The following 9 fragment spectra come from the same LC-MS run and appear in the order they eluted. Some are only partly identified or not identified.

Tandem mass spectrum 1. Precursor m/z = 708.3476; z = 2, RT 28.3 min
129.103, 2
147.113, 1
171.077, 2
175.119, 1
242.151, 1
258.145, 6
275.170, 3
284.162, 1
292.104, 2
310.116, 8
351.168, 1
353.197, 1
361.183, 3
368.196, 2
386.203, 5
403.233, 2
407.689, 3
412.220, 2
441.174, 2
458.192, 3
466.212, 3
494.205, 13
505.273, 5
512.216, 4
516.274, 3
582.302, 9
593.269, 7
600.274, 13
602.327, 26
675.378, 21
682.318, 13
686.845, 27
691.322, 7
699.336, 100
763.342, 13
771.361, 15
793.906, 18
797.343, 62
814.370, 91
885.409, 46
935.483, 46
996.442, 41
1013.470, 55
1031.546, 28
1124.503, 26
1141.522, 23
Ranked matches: {"[+43.0058]-REEAAVDAQQQK": "75%"}
Annotation:
129.103	y1-H2O
147.113	y1
242.151	internal-AAV
258.145	y2-NH3
275.170	y2
386.203	y3-NH3
403.233	y3
407.689	b7²⁺
441.174	b3-NH3
512.216	b4-NH3
600.274	b5
602.327	y5
682.318	b6-NH3
699.336	b6
797.343	b7-NH3
814.370	b7
885.409	b8
996.442	b9-NH3
1013.470	b9
1124.503	b10-NH3
1141.522	b10

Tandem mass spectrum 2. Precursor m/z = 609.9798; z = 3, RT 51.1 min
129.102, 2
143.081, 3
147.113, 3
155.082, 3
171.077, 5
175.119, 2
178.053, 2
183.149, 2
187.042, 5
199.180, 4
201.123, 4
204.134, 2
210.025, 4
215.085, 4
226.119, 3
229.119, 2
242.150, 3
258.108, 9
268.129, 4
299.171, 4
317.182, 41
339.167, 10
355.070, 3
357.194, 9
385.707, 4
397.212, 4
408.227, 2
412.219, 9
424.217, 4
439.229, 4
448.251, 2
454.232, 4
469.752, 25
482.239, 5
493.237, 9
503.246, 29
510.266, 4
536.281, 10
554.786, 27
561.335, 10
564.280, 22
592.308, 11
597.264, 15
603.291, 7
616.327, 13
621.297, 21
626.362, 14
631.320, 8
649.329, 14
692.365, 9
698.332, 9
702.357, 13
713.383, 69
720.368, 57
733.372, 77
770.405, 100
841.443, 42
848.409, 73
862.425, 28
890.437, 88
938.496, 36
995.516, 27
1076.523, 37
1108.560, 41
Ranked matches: {"VGPP[+15.9949]GPAGAP[+15.9949]GPAGPLGEP[+15.9949]GK": "65%"}
Annotation:
129.102	a2
143.081	internal-P[+15.9949]G-CO
147.113	y1
155.082	internal-GP
171.077	internal-P[+15.9949]G
204.134	y2
226.119	internal-GPA
268.129	internal-GPP[+15.9949]
299.171	y3-H2O
317.182	y3
339.167	internal-P[+15.9949]GPA
357.194	y7²⁺
385.707	y8²⁺
412.219	y9-H2O²⁺
424.217	b5
469.752	y10²⁺
493.237	internal-PP[+15.9949]GPAG
503.246	y5
554.786	y12²⁺
592.308	b7
616.327	y6
631.320	b8-H2O
649.329	b8
702.357	b9-H2O
713.383	y7
720.368	b9
770.405	y8
841.443	y9
890.437	b11
938.496	y10
995.516	y11
1108.560	y12

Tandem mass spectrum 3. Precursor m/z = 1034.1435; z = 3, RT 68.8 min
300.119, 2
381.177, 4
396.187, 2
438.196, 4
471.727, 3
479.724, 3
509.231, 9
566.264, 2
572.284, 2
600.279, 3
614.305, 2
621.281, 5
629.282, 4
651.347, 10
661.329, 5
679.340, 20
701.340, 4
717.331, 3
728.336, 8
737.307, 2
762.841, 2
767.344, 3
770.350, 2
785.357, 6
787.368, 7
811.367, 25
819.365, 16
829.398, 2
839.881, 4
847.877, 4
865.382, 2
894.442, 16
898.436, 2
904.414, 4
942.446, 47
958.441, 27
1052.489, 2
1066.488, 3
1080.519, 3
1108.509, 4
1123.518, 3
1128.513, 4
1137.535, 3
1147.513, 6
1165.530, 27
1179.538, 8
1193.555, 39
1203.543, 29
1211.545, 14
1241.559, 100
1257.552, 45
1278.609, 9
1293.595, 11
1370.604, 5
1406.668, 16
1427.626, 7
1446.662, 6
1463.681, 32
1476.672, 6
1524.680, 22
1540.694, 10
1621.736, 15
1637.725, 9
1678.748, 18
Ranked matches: {"GLP[+15.9949]GPP[+15.9949]GAP[+15.9949]GPQGFQGP[+15.9949]PGEP[+15.9949]GEP[+15.9949]GASGPMGPR": "35%"}
Annotation:
300.119	internal-GEP[+15.9949]
381.177	internal-P[+15.9949]GPP[+15.9949]
396.187	internal-P[+15.9949]GPQ
438.196	internal-P[+15.9949]GPP[+15.9949]G
471.727	y10²⁺
600.279	internal-P[+15.9949]GPQGF
614.305	y6
621.281	y13²⁺
651.347	a8
661.329	b8-H2O
679.340	b8
701.340	y7
762.841	y16²⁺
819.365	y17²⁺
829.398	y9
847.877	y18²⁺
942.446	y10
1128.513	y12
1211.545	y25²⁺
1241.559	y13
1278.609	b14
1370.604	y14
1406.668	b15
1427.626	y15
1446.662	b16-NH3
1463.681	b16
1524.680	y16
1637.725	y17

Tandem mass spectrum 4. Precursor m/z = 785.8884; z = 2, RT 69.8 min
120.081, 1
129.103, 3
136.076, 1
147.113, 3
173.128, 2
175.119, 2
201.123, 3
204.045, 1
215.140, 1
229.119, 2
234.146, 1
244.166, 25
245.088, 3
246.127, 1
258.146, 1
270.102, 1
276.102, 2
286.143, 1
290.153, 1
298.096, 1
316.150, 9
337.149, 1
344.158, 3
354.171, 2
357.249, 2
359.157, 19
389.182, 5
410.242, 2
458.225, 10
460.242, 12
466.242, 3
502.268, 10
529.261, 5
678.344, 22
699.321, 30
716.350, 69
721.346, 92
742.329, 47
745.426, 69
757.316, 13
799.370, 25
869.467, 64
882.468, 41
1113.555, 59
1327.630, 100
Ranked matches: {"[+43.0058]-SIDVAC[+57.0215]HPGYALPK": "25%"}
Annotation:
129.103	y1-H2O
136.076	immonium Y
147.113	y1
201.123	internal-ID-CO
229.119	internal-ID
244.166	y2
270.102	internal-C[+57.0215]H-CO
286.143	internal-DVA
298.096	internal-C[+57.0215]H
357.249	y3
359.157	b3
389.182	internal-PGYA
458.225	b4
502.268	internal-PGYAL
529.261	b5
745.426	y7
1113.555	y10

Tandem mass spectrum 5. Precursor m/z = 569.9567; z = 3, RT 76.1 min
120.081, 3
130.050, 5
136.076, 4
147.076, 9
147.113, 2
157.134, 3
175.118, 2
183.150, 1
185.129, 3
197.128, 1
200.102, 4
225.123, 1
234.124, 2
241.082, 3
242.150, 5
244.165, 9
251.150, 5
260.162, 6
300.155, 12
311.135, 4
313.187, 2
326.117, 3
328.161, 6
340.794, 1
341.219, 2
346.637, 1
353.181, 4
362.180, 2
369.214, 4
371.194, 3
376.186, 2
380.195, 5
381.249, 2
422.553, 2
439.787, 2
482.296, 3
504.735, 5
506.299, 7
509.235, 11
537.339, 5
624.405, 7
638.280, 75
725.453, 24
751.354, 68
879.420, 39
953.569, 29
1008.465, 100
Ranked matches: {"LHEEEIQELQAQIQ": "99%"}
Molecular formula: C73H118N20O27; Calculated monoisotopic mass: 1706.8475 Da; Error: +0.4 ppm; Termini: one end was not made by the enzyme
Annotation:
130.050	y1-NH3
147.076	y1
200.102	internal-QA
242.150	y2-H2O
251.150	b2
260.162	y2
313.187	internal-LQA
328.161	internal-QAQ
362.180	b3-H2O
371.194	y3-NH3
376.186	b6²⁺
380.195	b3
504.735	b8²⁺
509.235	b4
638.280	b5
751.354	b6
879.420	b7
1008.465	b8

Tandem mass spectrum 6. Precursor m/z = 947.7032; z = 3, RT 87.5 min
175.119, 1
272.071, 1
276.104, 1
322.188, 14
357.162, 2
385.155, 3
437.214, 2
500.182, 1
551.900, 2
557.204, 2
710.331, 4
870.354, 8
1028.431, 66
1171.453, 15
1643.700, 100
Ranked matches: {"C[+39.9949]GALDGPC[+57.0215]SC[+57.0215]HPTC[+57.0215]SGLGTC[+57.0215]C[+57.0215]LDFR": "40%"}
Annotation:
175.119	y1
272.071	b3
322.188	y2
357.162	a4
385.155	b4
437.214	y3
500.182	b5
557.204	b6
710.331	y5
870.354	y6
1028.431	y8
1643.700	y14

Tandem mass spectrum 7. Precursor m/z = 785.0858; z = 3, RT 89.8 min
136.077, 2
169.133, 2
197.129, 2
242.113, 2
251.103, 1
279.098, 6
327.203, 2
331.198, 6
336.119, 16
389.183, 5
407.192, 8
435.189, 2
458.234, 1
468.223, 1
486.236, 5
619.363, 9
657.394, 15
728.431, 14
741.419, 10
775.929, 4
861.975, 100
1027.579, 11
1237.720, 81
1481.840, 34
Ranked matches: {"YDGVPVPGSPFPLEAVAPTKPSK": "90%"}
Molecular formula: C110H169N25O32; Calculated monoisotopic mass: 2352.2365 Da; Error: -0.4 ppm; Termini: one end was not made by the enzyme
Annotation:
136.077	immonium Y
169.133	internal-VP-CO
197.129	internal-VP
242.113	internal-PGS
251.103	a2
279.098	b2
327.203	internal-PTK
331.198	y3
336.119	b3
389.183	internal-GSPF
407.192	a4
435.189	b4
486.236	internal-PGSPF
619.363	y12²⁺
657.394	y6
728.431	y7
741.419	y14²⁺
775.929	y15-H2O²⁺
861.975	y17²⁺
1027.579	y10
1237.720	y12
1481.840	y14

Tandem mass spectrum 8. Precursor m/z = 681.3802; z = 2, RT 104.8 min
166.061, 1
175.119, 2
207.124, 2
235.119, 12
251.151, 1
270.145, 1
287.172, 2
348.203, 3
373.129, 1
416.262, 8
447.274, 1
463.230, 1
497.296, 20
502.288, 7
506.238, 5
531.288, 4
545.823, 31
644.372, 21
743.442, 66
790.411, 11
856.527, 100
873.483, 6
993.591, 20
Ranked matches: {"[+43.0058]-LDPHLVLDQLR": "90%"}
Molecular formula: C60H100N18O18; Calculated monoisotopic mass: 1360.7463 Da; Error: -0.3 ppm
Annotation:
175.119	y1
207.124	internal-PH-CO
235.119	internal-PH
251.151	internal-HL
348.203	internal-PHL
416.262	y3
447.274	internal-PHLV
463.230	internal-DPHL
497.296	y8²⁺
506.238	b4
531.288	y4
545.823	y9²⁺
644.372	y5
743.442	y6
856.527	y7
993.591	y8

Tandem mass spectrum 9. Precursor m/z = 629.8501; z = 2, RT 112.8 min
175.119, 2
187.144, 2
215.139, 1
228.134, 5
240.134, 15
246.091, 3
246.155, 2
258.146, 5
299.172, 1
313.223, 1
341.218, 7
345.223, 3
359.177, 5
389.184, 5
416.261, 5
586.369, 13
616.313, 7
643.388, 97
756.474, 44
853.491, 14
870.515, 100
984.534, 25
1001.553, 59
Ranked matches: {"[+43.0058]-TLMNLGGLAVAR": "85%"}
Molecular formula: C53H95N17O16S; Calculated monoisotopic mass: 1257.6863 Da; Error: -0.6 ppm
Annotation:
175.119	y1
228.134	internal-NL
240.134	b2-H2O
246.091	internal-MN
246.155	y2
258.146	b2
299.172	internal-GGLA
341.218	internal-LGGL
345.223	y3
359.177	internal-LMN
389.184	b3
416.261	y4
586.369	y6
616.313	b5
643.388	y7
756.474	y8
853.491	y9-NH3
870.515	y9
984.534	y10-NH3
1001.553	y10

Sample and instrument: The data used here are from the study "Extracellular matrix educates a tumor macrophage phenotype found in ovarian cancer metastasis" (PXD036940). The sample material stems from Homo sapiens. Conditions of this sample: clinical group: ovarian cancer metastasis; extract: ECM enrichment, urea solubilization, trypsin digest. Enzyme: trypsin. Note that the instrument was Q Exactive.